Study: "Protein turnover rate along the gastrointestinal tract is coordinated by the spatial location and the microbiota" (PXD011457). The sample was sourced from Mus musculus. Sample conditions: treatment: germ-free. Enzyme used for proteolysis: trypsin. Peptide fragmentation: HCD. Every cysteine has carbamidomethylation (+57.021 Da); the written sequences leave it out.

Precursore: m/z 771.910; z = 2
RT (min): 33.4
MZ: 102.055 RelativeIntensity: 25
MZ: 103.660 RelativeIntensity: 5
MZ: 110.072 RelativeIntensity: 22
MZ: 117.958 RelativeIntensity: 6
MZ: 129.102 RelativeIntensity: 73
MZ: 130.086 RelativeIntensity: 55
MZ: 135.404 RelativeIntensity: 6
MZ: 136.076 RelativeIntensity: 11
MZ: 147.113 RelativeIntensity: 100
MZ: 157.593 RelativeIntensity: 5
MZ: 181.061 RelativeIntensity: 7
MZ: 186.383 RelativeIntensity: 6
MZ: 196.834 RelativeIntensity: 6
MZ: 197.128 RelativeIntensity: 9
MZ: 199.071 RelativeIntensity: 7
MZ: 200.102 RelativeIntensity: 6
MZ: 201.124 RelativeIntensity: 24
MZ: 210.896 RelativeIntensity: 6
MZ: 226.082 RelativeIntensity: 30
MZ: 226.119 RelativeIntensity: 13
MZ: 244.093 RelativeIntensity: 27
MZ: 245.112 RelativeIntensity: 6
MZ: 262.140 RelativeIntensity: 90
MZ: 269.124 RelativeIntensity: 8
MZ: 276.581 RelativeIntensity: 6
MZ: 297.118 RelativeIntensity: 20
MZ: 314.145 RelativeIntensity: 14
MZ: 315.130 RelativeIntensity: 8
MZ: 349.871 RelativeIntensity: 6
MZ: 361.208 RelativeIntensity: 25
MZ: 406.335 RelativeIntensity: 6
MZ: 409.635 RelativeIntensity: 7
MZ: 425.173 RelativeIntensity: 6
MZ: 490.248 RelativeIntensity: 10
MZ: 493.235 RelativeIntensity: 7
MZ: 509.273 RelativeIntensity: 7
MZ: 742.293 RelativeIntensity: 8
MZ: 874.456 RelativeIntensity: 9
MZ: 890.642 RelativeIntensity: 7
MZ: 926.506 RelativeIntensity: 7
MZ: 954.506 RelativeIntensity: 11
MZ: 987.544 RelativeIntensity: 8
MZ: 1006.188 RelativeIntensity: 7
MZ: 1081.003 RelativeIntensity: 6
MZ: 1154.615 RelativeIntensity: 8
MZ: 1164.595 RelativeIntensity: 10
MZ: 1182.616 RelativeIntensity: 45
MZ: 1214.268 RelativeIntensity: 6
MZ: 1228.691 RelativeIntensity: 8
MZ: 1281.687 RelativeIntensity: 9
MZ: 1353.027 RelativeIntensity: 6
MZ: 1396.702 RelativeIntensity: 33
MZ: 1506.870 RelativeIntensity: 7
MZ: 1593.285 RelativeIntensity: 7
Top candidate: ENAQIIREVEVDK
Certainty: 99%
PTMs: none
Molecular formula: C65H111N19O24
Calculated mass: 1541.8049 Da
Share of listed intensity explained: 73%
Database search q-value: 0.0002
Taxon: Mus musculus
Precursor neutral mass: 1541.805 Da
Order not shown by the fragments: E1-N2, Q4-I5, R7-E8
Fragment assignments:
MZ: 102.055 RelativeIntensity: 25 annotation: a1
MZ: 103.660 RelativeIntensity: 5 annotation: n/a
MZ: 110.072 RelativeIntensity: 22 annotation: n/a
MZ: 117.958 RelativeIntensity: 6 annotation: n/a
MZ: 129.102 RelativeIntensity: 73 annotation: y1-18
MZ: 130.086 RelativeIntensity: 55 annotation: y1-17
MZ: 135.404 RelativeIntensity: 6 annotation: n/a
MZ: 136.076 RelativeIntensity: 11 annotation: n/a
MZ: 147.113 RelativeIntensity: 100 annotation: y1
MZ: 157.593 RelativeIntensity: 5 annotation: n/a
MZ: 181.061 RelativeIntensity: 7 annotation: n/a
MZ: 186.383 RelativeIntensity: 6 annotation: n/a
MZ: 196.834 RelativeIntensity: 6 annotation: n/a
MZ: 197.128 RelativeIntensity: 9 annotation: n/a
MZ: 199.071 RelativeIntensity: 7 annotation: n/a
MZ: 200.102 RelativeIntensity: 6 annotation: int AQ
MZ: 201.124 RelativeIntensity: 24 annotation: n/a
MZ: 210.896 RelativeIntensity: 6 annotation: n/a
MZ: 226.082 RelativeIntensity: 30 annotation: b2-18
MZ: 226.119 RelativeIntensity: 13 annotation: n/a
MZ: 244.093 RelativeIntensity: 27 annotation: b2
MZ: 245.112 RelativeIntensity: 6 annotation: y2-17
MZ: 262.140 RelativeIntensity: 90 annotation: y2
MZ: 269.124 RelativeIntensity: 8 annotation: n/a
MZ: 276.581 RelativeIntensity: 6 annotation: n/a
MZ: 297.118 RelativeIntensity: 20 annotation: b3-18
MZ: 314.145 RelativeIntensity: 14 annotation: int NAQ
MZ: 315.130 RelativeIntensity: 8 annotation: b3
MZ: 349.871 RelativeIntensity: 6 annotation: n/a
MZ: 361.208 RelativeIntensity: 25 annotation: y3
MZ: 406.335 RelativeIntensity: 6 annotation: n/a
MZ: 409.635 RelativeIntensity: 7 annotation: n/a
MZ: 425.173 RelativeIntensity: 6 annotation: b4-18
MZ: 490.248 RelativeIntensity: 10 annotation: y4
MZ: 493.235 RelativeIntensity: 7 annotation: n/a
MZ: 509.273 RelativeIntensity: 7 annotation: n/a
MZ: 742.293 RelativeIntensity: 8 annotation: n/a
MZ: 874.456 RelativeIntensity: 9 annotation: y7
MZ: 890.642 RelativeIntensity: 7 annotation: n/a
MZ: 926.506 RelativeIntensity: 7 annotation: a8
MZ: 954.506 RelativeIntensity: 11 annotation: b8
MZ: 987.544 RelativeIntensity: 8 annotation: y8
MZ: 1006.188 RelativeIntensity: 7 annotation: n/a
MZ: 1081.003 RelativeIntensity: 6 annotation: n/a
MZ: 1154.615 RelativeIntensity: 8 annotation: a10
MZ: 1164.595 RelativeIntensity: 10 annotation: b10-18
MZ: 1182.616 RelativeIntensity: 45 annotation: b10
MZ: 1214.268 RelativeIntensity: 6 annotation: n/a
MZ: 1228.691 RelativeIntensity: 8 annotation: y10
MZ: 1281.687 RelativeIntensity: 9 annotation: b11
MZ: 1353.027 RelativeIntensity: 6 annotation: n/a
MZ: 1396.702 RelativeIntensity: 33 annotation: b12
MZ: 1506.870 RelativeIntensity: 7 annotation: n/a
MZ: 1593.285 RelativeIntensity: 7 annotation: n/a